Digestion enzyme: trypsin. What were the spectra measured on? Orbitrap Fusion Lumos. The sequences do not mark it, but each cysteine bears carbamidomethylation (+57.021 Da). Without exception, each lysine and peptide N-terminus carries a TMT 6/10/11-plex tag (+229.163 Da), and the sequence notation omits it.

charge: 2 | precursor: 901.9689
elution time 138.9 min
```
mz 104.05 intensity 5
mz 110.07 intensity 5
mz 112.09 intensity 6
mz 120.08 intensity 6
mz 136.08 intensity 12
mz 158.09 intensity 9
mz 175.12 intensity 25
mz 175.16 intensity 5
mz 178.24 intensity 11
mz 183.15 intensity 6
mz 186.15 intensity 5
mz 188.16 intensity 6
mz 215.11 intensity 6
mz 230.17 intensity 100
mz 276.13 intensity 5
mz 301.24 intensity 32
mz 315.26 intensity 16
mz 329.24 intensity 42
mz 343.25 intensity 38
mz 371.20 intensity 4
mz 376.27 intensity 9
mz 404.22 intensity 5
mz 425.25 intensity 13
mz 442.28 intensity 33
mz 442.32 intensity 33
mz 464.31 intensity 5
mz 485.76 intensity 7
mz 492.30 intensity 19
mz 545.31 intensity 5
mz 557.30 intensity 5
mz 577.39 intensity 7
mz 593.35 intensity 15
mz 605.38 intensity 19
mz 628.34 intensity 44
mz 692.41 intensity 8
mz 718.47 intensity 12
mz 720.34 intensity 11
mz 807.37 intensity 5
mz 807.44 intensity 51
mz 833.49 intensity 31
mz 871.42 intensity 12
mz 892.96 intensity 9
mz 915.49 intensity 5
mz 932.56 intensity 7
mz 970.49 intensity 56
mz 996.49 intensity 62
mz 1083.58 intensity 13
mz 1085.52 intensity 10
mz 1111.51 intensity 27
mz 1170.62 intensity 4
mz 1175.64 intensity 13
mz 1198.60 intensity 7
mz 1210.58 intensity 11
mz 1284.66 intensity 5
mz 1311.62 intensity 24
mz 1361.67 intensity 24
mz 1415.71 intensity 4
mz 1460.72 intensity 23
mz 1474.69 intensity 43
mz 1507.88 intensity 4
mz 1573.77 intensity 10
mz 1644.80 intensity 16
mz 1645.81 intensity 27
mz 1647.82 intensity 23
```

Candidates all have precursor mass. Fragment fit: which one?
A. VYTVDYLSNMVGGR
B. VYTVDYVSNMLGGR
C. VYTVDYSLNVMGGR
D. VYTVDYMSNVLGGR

Answer: A, VYTVDYLSNMVGGR. Ion matches (b and y): 17 for A, 12 for B, 14 for C and 12 for D.

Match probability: 99%
What each peak is:
104.05 imm. M
112.09 imm. R-NH3
136.08 imm. Y
158.09 y1-NH3
175.12 y1
215.11 y2-NH3
230.17 tag ion
301.24 a1
329.24 b1
371.20 y4-NH3
464.31 a2
492.30 b2
593.35 b3
692.41 b4
720.34 y7
807.44 b5
892.96 precursor-H2O^2+
970.49 b6
996.49 y9
1083.58 b7
1111.51 y10
1170.62 b8
1210.58 y11
1284.66 b9
1311.62 y12
1415.71 b10
1474.69 y13